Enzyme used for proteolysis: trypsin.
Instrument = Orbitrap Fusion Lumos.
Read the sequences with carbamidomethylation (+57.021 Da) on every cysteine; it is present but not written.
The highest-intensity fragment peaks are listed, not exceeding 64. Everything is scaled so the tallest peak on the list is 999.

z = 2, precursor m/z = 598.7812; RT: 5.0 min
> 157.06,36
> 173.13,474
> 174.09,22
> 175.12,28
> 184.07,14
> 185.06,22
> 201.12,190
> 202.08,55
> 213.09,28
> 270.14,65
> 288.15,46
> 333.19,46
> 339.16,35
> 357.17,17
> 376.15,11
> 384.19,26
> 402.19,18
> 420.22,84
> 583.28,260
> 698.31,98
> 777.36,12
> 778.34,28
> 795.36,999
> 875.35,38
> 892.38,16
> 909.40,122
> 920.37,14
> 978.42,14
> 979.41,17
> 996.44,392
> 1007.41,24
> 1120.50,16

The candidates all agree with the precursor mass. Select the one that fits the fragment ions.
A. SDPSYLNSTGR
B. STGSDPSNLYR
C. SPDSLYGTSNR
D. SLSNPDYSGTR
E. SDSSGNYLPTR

Choose D, SLSNPDYSGTR. Match counts for b and y ions: 3 for A, 1 for B, 1 for C, 11 for D and 1 for E.

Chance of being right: 0.99
Peak labels: y1 (175.12), y3 (333.19), y4 (420.22), y5 (583.28), y6 (698.31), y7 (795.36), y8 (909.40), y9 (996.44), b2 (201.12), b3 (288.15), b4 (402.19), y7-NH3 (778.34), y8-NH3 (892.38), y9-H2O (978.42), y9-NH3 (979.41), b3-H2O (270.14), b4-H2O (384.19), a2 (173.13), int SN-CO (174.09), int SN-H2O (184.07), int SN (202.08), int PD (213.09), int PDY (376.15)